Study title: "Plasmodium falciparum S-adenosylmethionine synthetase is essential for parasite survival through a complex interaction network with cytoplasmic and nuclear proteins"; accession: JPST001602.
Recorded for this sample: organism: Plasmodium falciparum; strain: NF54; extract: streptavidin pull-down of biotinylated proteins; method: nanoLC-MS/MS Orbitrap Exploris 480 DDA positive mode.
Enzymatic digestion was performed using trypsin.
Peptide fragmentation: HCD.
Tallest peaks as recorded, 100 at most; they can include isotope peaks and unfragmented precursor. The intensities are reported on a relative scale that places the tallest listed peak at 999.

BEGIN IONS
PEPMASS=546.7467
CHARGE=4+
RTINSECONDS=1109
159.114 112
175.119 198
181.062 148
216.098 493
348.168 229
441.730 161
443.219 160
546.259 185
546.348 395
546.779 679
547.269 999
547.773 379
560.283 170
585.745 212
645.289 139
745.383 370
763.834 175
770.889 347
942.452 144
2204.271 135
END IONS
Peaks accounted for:
- y1 +R, 175.119
- y5, 645.289
- y9(2+), 585.745
- y12(2+) +NEL, 763.834
- b2 +SQ, 216.098
- b4 +VQ, 443.219
Best match: SQVQNTNELMEHQSDHMR 0.90
Modifications: none | Chemical formula: C86H138N30O33S2 | Precursor error: +4.3 ppm | Cleavages seen: 6 of 17 | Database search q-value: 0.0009 | Observed mass: 2182.958 Da | Order taken from the database: S1-Q2, V3-Q4, N5-T6, N7-L9, M10-Q13, S14-M17